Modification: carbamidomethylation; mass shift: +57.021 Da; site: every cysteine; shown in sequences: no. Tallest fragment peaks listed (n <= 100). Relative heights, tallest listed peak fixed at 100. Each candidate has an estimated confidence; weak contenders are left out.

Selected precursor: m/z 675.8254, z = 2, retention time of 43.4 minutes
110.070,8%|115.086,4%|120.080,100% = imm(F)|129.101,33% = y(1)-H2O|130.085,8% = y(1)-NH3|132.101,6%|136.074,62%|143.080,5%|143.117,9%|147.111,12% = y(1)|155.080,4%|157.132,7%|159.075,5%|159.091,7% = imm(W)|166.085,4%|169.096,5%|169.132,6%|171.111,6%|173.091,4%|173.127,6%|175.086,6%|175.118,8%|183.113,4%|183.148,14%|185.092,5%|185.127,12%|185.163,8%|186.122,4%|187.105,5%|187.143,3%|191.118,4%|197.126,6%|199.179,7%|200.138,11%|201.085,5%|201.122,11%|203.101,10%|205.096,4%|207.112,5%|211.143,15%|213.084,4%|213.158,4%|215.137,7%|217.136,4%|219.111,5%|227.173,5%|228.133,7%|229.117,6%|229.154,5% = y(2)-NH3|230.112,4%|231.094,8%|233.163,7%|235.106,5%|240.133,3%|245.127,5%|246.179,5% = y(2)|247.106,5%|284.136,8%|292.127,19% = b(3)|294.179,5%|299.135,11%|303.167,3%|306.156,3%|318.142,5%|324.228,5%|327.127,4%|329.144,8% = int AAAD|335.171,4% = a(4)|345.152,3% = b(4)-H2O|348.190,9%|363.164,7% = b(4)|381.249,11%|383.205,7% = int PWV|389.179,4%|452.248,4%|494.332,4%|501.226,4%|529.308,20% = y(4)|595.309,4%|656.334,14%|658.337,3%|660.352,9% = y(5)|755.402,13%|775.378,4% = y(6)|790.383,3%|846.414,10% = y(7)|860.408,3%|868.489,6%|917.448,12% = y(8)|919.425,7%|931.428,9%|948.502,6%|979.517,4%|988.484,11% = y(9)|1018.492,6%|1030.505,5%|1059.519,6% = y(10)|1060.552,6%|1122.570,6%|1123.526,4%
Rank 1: SGFAAAADMPWVK
Estimated probability: 99%
Modified residues: none
Calculated monoisotopic mass: 1349.6438 Da
Mass error: -5.6 ppm
Cleavages seen: 9 of 12
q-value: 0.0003
Observed mass: 1349.636 Da

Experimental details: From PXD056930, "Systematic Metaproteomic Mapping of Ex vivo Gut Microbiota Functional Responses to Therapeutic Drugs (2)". The sample: organism: human gut metagenome; material: feces (ex vivo cultured gut microbiota). Protein cleavage by trypsin. How were the spectra acquired? On Orbitrap Exploris 480, using HCD.